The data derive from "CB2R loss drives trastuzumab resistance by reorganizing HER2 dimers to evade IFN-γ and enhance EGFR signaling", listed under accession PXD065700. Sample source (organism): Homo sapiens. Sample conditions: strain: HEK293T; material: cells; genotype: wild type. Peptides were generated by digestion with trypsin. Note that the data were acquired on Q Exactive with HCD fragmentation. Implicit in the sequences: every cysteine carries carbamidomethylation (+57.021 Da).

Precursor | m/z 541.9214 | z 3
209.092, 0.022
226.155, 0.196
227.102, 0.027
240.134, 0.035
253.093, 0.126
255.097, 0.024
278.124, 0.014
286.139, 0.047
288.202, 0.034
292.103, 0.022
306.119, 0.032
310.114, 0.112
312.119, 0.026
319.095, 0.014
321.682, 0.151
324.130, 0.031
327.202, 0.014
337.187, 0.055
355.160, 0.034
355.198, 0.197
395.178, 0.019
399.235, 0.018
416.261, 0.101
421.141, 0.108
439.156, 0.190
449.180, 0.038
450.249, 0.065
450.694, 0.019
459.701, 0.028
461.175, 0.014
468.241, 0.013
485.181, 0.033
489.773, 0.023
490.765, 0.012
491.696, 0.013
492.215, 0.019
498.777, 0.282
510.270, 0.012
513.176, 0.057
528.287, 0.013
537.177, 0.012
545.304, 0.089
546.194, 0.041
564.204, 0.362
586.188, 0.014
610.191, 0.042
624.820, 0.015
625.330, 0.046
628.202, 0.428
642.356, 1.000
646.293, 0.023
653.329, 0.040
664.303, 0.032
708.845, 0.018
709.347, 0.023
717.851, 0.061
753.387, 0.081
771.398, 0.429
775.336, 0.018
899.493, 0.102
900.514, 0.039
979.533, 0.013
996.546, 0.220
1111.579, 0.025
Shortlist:
#1 (ac)-M(ox)EGHDPKEPEQLR 99%
Mods: acetylation on the N-terminus and oxidation on M1
Molecular formula: C67H106N20O25S
Theoretical neutral mass: 1622.7359 Da
Mass error: +4.0 ppm
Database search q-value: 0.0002
Protein match: Isoform 2 of Heterogeneous nuclear ribonucleoprotein A3 (HNRNPA3, P51991-2)
Observed mass: 1622.742 Da
Peak labels:
209.092, 0.022 internal EP-18
226.155, 0.196 internal PK
227.102, 0.027 internal EP
240.134, 0.035 ?
253.093, 0.126 internal HD
255.097, 0.024 b2-64
278.124, 0.014 ?
286.139, 0.047 ?
288.202, 0.034 y2
292.103, 0.022 ?
306.119, 0.032 internal EGH-18
310.114, 0.112 internal GHD
312.119, 0.026 b3-64
319.095, 0.014 b2
321.682, 0.151 y5^2+
324.130, 0.031 internal EGH
327.202, 0.014 ?
337.187, 0.055 internal PKE-18
355.160, 0.034 internal PEQ
355.198, 0.197 internal PKE
395.178, 0.019 ?
399.235, 0.018 y3-17
416.261, 0.101 y3
421.141, 0.108 ?
439.156, 0.190 internal EGHD
449.180, 0.038 b4-64
450.249, 0.065 y7^2+
450.694, 0.019 ?
459.701, 0.028 ?
461.175, 0.014 ?
468.241, 0.013 internal PEQL
485.181, 0.033 a4
489.773, 0.023 y8-18^2+
490.765, 0.012 ?
491.696, 0.013 b8^2+
492.215, 0.019 ?
498.777, 0.282 y8^2+
510.270, 0.012 ?
513.176, 0.057 b4
528.287, 0.013 ?
537.177, 0.012 ?
545.304, 0.089 y4
546.194, 0.041 ?
564.204, 0.362 b5-64
586.188, 0.014 ?
610.191, 0.042 b5-18
624.820, 0.015 y10^2+
625.330, 0.046 y5-17
628.202, 0.428 b5
642.356, 1.000 y5
646.293, 0.023 ?
653.329, 0.040 y11^2+
664.303, 0.032 ?
708.845, 0.018 y12-18^2+
709.347, 0.023 internal PKEPEQ
717.851, 0.061 y12^2+
753.387, 0.081 y6-18
771.398, 0.429 y6
775.336, 0.018 ?
899.493, 0.102 y7
900.514, 0.039 ?
979.533, 0.013 ?
996.546, 0.220 y8
1111.579, 0.025 y9